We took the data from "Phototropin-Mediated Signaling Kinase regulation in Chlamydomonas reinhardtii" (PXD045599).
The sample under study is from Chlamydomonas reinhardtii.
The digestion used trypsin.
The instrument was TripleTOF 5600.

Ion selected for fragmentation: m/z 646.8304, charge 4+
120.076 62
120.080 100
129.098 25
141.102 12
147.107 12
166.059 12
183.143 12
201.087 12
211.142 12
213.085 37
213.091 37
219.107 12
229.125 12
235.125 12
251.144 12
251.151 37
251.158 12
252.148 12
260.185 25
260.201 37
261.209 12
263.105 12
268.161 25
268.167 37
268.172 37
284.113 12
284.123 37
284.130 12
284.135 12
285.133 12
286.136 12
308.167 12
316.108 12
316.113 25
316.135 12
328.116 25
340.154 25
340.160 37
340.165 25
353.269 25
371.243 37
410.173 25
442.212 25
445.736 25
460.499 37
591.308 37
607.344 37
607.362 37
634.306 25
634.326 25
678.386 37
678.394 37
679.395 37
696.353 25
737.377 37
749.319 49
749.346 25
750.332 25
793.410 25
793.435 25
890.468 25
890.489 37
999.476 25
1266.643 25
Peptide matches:
- LHPGGQFFDPLGLAEDPDAFAELK (very likely, 90%)
Mods: none
Calculated mass: 2583.2646 Da
Precursor error: +10.8 ppm
Matched intensity: 36%
Protein: Chlorophyll a-b binding protein, chloroplastic (Lhcb3, Q9ZSJ4)
Protein positions: 191-214
Taxon: Chlamydomonas reinhardtii
Observed mass: 2583.292 Da
Order not shown by the fragments: L1-H2, P3-F7, F8-D9, P10-G12, L13-D16, F20-E22, L23-K24
Annotation: 120.080 (immonium F) | 251.151 (b2) | 260.201 (y2) | 268.167 (int PLG) | 284.123 (int PDA) | 316.113 (int AED) | 328.116 (int DPD) | 340.165 (int PGGQ) | 410.173 (int FFD) | 445.736 (y8(2+)) | 607.344 (y5) | 634.306 (int PGGQFF) | 678.386 (y6) | 737.377 (b7) | 793.410 (y7) | 890.468 (y8) | 999.476 (b9) | 1266.643 (b12)